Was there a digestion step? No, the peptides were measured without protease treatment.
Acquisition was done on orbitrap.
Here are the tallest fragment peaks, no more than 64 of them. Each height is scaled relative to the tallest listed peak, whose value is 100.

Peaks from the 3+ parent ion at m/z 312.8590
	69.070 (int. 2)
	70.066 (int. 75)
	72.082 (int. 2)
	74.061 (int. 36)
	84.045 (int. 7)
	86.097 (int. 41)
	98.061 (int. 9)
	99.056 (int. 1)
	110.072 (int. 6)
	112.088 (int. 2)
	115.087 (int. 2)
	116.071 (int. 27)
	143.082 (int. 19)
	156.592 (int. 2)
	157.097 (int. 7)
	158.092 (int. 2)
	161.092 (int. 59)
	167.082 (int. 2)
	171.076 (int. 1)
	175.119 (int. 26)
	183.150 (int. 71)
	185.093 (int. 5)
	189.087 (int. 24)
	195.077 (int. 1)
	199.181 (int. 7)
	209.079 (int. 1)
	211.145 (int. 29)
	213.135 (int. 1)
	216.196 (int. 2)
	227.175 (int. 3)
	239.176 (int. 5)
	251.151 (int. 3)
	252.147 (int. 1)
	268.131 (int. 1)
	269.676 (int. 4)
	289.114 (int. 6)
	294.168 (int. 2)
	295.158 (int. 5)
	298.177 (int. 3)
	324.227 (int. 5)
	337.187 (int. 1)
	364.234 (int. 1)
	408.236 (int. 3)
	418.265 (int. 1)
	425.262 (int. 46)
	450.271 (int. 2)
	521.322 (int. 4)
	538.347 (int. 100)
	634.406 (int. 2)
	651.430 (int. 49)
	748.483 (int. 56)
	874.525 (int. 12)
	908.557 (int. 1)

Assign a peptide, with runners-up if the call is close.
1) TSPIIIHR (0.99)

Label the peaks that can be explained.
immonium P 70.066, a1 74.061, immonium L/I 86.097, immonium H 110.072, immonium R-NH3 112.088, y2^2 156.592, int. SP-CO 157.097, y1-NH3 158.092, a2 161.092, int. SP-H2O 167.082, b2-H2O 171.076, y1 175.119, int. PI-CO 183.150, int. SP 185.093, b2 189.087, int. II-CO 199.181, int. PI 211.145, y3^2 213.135, int. II 227.175, int. IH 251.151, b3-H2O 268.131, y4^2 269.676, y2-H2O 294.168, int. SPI 298.177, int. PII 324.227, int. IIH 364.234, y3-NH3 408.236, y7^2 418.265, y3 425.262, y4-NH3 521.322, y4 538.347, y5-NH3 634.406, y5 651.430, y6 748.483

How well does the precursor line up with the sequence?
Since the calculated m/z is 312.8590, the error works out to -0.1 ppm.

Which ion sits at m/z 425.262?
m/z 425.262 is y3: the last 3 residues (IHR), charge 1+.

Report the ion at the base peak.
The peak at m/z 538.347 is y4: the last 4 residues (IIHR), charge 1+.

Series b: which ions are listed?
b2.